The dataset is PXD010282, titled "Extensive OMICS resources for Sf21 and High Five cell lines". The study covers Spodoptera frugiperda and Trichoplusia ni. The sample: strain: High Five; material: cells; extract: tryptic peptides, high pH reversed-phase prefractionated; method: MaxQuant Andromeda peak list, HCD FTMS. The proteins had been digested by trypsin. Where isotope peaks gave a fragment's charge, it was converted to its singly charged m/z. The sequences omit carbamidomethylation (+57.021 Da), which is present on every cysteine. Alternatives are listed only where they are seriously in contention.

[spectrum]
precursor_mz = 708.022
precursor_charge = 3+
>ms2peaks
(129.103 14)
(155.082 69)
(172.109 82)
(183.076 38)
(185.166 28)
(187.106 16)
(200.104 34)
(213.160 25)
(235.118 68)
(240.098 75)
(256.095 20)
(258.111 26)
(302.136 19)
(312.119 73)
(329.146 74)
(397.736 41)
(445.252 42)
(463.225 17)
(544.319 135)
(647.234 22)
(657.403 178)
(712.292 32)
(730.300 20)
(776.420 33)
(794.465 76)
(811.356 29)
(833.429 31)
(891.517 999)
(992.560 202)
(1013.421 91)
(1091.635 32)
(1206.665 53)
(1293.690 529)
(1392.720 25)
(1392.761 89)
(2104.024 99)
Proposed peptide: QAEQDSAVSDVTPHIVNVGR
Confidence: 0.99
Theoretical neutral mass: 2121.0451 Da | Share of listed intensity explained: 91% | Cleavages seen: 13 of 19 | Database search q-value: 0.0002 | Species: Trichoplusia ni
Ions assigned:
y4: 445.252
y5 +V: 544.319
y6 +I: 657.403
y7 +H: 794.465
y7++: 397.736
y8 +P: 891.517
y9 +T: 992.560
y10 +V: 1091.635
y11 +D: 1206.665
y12 +S: 1293.690
y13 +V: 1392.761
y16++ +DSA: 833.429
b2 +QA: 200.104
b3 +E: 329.146
b7: 730.300
b2-NH3: 183.076
b3-NH3: 312.119
b7-H2O: 712.292
b8-H2O: 811.356
b10-H2O: 1013.421
a2: 172.109
internal IV-CO: 185.166
internal VS: 187.106
internal IV: 213.160
internal PH: 235.118
internal EQ-H2O: 240.098
internal EQ: 258.111
internal VSD: 302.136